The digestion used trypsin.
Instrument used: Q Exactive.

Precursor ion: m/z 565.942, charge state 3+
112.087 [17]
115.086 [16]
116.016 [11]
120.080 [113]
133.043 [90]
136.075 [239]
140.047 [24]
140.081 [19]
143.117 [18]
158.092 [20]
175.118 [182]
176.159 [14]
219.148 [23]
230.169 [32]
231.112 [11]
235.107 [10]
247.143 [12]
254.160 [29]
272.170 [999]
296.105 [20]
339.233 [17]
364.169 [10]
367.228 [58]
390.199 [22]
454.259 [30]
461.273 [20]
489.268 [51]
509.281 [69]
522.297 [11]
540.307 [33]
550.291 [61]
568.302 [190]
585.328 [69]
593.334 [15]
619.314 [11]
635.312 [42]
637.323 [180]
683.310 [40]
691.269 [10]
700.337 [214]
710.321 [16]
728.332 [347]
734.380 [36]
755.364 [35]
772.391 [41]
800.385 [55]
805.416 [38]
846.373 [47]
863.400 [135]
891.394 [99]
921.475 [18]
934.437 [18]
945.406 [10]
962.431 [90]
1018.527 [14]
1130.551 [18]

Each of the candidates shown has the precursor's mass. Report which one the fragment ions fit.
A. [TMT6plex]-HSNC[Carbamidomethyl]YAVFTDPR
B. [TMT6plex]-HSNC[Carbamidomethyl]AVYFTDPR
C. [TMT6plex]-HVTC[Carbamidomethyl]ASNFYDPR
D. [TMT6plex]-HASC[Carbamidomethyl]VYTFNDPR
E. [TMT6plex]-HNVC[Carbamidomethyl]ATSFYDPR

Select A ([TMT6plex]-HSNC[Carbamidomethyl]YAVFTDPR).

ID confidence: confident, 99%
Labelled peaks: 112.087 R-NH3 immonium, 120.080 F immonium, 133.043 C(cam) immonium, 136.075 Y immonium, 158.092 y1-NH3, 175.118 y1, 219.148 VF-CO internal, 230.169 tag ion, 235.107 YA internal, 247.143 VF internal, 254.160 y2-H2O, 272.170 y2, 339.233 a1, 367.228 b1, 454.259 b2, 540.307 a3, 550.291 b3-H2O, 568.302 b3, 635.312 y5, 700.337 a4, 710.321 b4-H2O, 728.332 b4, 734.380 y6, 805.416 y7, 863.400 a5, 891.394 b5, 934.437 a6, 945.406 b6-NH3, 962.431 b6